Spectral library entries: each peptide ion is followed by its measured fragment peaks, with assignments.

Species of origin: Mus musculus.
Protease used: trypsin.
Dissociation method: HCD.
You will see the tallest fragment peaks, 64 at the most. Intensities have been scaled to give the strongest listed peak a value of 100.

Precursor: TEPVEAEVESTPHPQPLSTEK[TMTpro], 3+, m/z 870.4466
110.071 46 imm H
154.098 17
169.133 100
175.119 11
182.093 9
197.128 82
203.102 33 a2
207.124 11
226.119 21
229.119 18
230.170 11
231.098 42 b2
235.119 20
326.171 57 internal EPV
397.208 25 internal PVEA
400.770 14
433.273 9
451.320 39 y1
464.252 19
489.793 22 y6^2
499.770 10
500.271 10
526.250 31 internal PVEAE
549.306 11
564.404 46
580.364 13 y2
602.350 14 y8^2
602.850 15 y8^2 13C
613.826 16
625.319 12 internal PVEAEV
663.472 34
681.411 14 y3
719.405 38 y10^2
768.443 19 y4
790.438 15
800.532 13
808.868 25
813.946 12
837.783 11
843.784 14
844.117 62
865.912 15
877.966 26 y13^2
927.501 38 y14^2
930.922 9
931.424 17
933.940 22
946.925 11
947.428 15
978.580 71 y6
980.435 10
992.020 35 y15^2
1021.468 10
1027.540 45 y16^2
1083.560 22
1092.063 19 y17^2
1092.564 64
1141.594 11 y18^2
1188.114 30
1190.621 12
1203.692 53 y8
1432.751 11
1437.802 14 y10
1616.733 11
Certainty: 99%

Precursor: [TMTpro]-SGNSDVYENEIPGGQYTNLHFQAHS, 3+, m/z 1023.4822
110.071 18 imm H
136.076 55 imm Y
155.081 3 internal PG
212.103 4 internal PGG
216.098 6 internal TN
225.098 3 y2-H2O
226.082 16 internal EN-H2O
229.129 4
243.109 13 y2
244.093 22 internal EN
265.118 5 internal YT
293.113 18 internal YE
314.146 4 y3
338.098 6
340.161 9 internal PGGQ
355.124 4 internal ENE-H2O
373.135 8 internal ENE
374.183 4
383.189 8
392.247 4 b1
407.156 11 internal YEN
432.723 15
442.204 5 y4
484.230 4 internal HFQA
514.255 9
536.198 6 internal YENE
563.311 6 b3
578.776 4
589.273 10 y5
650.345 5 b4
700.318 32
718.315 5
726.332 20 y6
765.370 75 b5
770.358 5 y14-NH3^2
778.865 16 y14^2
831.399 6
836.445 5 a6
839.415 6 y7
863.439 4
864.438 100 b6
940.462 6
951.472 4
953.459 4 y8
968.457 15
999.509 4 a7
1027.502 30 b7
1054.506 8 y9
1115.527 11
1156.544 22 b8
1217.569 7 y10
1243.585 10
1270.590 8 b9
1297.604 3
1314.621 11
1371.637 4 a10
1399.630 24 b10
1451.682 6
1459.671 5 y13
1470.690 3
1512.712 6 b11
1538.709 4 y14-H2O
1539.703 8 y14-NH3
1556.724 45 y14
Certainty: 99%

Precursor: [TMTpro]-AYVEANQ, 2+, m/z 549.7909
116.034 2
136.076 5 imm Y
141.066 3
147.076 53 y1
155.081 5
169.061 2
173.092 3 internal EA-CO
183.076 8 internal EA-H2O
185.056 5
186.087 5 internal AN
187.071 3
198.088 1
199.071 4
201.087 2 internal EA
201.123 1 internal VE-CO
202.082 5
209.056 3
216.098 2
226.082 12
227.066 11
229.118 4 internal VE
230.170 2
232.177 1
233.180 1
235.144 1
243.109 2 y2-H2O
244.093 24 y2-NH3
245.077 1
252.098 1
261.119 16 y2
270.109 8
297.120 5
298.103 11
305.214 4 whole tag
315.130 7 y3-NH3
319.696 3
332.157 2 y3
348.256 5 a1
376.252 36 b1
381.140 2
384.217 2
409.135 3
511.321 10 a2
538.309 1
539.316 100 b2
610.390 13 a3
637.382 1
638.385 73 b3
723.438 1
739.432 10 a4
766.428 1
767.427 75 b4
792.458 2
810.468 3 a5
820.454 2 b5-H2O
838.464 18 b5
907.486 1
924.513 2 a6
935.483 2 b6-NH3
952.507 6 b6
953.493 4
Certainty: 99%

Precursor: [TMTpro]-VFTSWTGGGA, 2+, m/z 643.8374
115.050 22 internal GG
120.081 6 imm F
141.066 3 internal TG-H2O
144.081 3
147.076 58 y2
159.076 21 internal TG
159.092 100 imm W
171.076 5
171.092 9
172.072 15 internal GGG
187.087 7
198.087 4 internal TGG-H2O
204.098 23 y3
216.098 19 internal TGG
230.170 4
243.109 13 y4-H2O
246.124 4 internal SW-CO
255.109 4
256.108 3 internal SW-H2O
261.119 19 y4
273.119 9 internal TGGG
274.119 5 internal SW
300.133 3
305.214 8 whole tag
317.698 6
318.210 3
321.209 8
326.704 3
333.209 4
344.156 5 y5-H2O
352.209 4
361.214 6
362.167 13 y5
376.288 13 a1
404.283 59 b1
449.260 3
454.762 3
523.356 4 a2
524.282 4
533.288 4
551.352 46 b2
608.373 4
624.404 6 a3
634.389 16 b3-H2O
651.394 4
652.400 53 b3
695.404 6
703.410 8
711.437 12 a4
721.421 65 b4-H2O
738.439 3
739.432 95 b4
778.442 3
796.454 5
808.452 5
853.464 4
869.505 3
879.492 28
897.511 29 a5
907.500 16 b5-H2O
925.511 14 b5
1008.548 3 b6-H2O
1026.560 6 b6
1083.584 3 b7
Certainty: 99%